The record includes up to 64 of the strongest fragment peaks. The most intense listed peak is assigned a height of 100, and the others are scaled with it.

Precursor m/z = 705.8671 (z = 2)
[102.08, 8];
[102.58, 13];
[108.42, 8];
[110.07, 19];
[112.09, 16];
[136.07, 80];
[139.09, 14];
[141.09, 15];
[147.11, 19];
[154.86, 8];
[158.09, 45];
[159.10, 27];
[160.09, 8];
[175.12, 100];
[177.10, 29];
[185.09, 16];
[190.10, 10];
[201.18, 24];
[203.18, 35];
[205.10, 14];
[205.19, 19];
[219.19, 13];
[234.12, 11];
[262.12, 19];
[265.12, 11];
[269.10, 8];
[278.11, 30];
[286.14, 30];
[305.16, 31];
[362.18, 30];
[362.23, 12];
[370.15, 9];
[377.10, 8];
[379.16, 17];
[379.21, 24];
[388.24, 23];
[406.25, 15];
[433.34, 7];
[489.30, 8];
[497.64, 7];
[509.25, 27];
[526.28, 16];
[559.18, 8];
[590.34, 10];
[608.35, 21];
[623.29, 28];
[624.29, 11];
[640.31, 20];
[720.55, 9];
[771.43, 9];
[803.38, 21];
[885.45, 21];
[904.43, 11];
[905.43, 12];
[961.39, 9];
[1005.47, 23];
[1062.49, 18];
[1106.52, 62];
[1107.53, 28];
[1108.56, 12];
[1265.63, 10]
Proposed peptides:
1. [+304.2054]-TTTYNFGFR 99%
PTMs: an iTRAQ 8-plex tag on the N-terminus
Molecular formula: C58[13C]7H95N16[15N]O18
Theoretical neutral mass: 1409.7246 Da
Mass error: -3.5 ppm
Share of listed intensity explained: 54%
Species: Phaeodactylum tricornutum
Precursor neutral mass: 1409.720 Da
Identified fragments:
imm R-17 112.09
imm Y 136.07
y1-17 158.09
y1 175.12
internal-FG-28 177.10
internal-FG 205.10
internal-NF-28 234.12
internal-NF 262.12
internal-YN 278.11
y2-17 305.16
y3-17 362.18
y3 379.21
b1 406.25
b2-18 489.30
y4-17 509.25
y4 526.28
b3-18 590.34
b3 608.35
y5-17 623.29
y5 640.31
b4 771.43
y6 803.38
b5 885.45
y7 904.43
y8 1005.47

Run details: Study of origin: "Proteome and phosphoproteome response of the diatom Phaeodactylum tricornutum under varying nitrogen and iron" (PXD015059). Biological source: Phaeodactylum tricornutum. Sample details: material: cells. Protein cleavage by trypsin. Data acquired on LTQ Orbitrap Velos.